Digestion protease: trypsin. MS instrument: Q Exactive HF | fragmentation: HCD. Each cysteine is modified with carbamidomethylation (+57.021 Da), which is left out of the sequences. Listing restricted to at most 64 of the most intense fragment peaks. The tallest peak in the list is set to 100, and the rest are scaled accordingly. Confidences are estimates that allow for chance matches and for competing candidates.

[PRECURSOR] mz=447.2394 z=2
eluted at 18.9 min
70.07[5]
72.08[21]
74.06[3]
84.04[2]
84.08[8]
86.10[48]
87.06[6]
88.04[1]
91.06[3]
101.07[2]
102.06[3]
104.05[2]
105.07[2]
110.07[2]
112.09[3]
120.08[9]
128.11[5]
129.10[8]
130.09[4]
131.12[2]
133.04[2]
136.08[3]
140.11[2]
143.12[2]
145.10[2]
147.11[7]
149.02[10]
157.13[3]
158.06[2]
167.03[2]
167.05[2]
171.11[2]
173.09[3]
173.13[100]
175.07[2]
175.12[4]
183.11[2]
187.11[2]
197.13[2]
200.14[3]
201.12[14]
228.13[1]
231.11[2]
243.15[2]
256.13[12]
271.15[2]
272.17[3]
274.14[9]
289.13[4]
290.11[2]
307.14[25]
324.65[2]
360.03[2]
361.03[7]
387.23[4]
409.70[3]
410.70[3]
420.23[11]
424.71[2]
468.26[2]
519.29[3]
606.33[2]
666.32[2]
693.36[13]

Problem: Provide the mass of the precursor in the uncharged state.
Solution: Take the m/z, subtract 1.00728, multiply what remains by 2, and you get 892.464 Da.

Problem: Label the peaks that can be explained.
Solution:
- y1 +K, 147.11
- y2 +C, 307.14
- y3 +L, 420.23
- y4 +V, 519.29
- y5 +S, 606.33
- y6 +S, 693.36
- b2 +SI, 201.12
- y1-H2O, 129.10
- y1-NH3, 130.09
- y2-H2O, 289.13
- y2-NH3, 290.11
- b2-H2O, 183.11
- a2, 173.13
- int. SS, 175.07
- int. SV, 187.11
- imm V, 72.08
- imm K-NH3, 84.08
- imm L/I, 86.10
- imm C(cam), 133.04

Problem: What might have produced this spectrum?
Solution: SISSVLCK
Match confidence: probable

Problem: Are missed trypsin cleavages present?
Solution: Zero missed sites.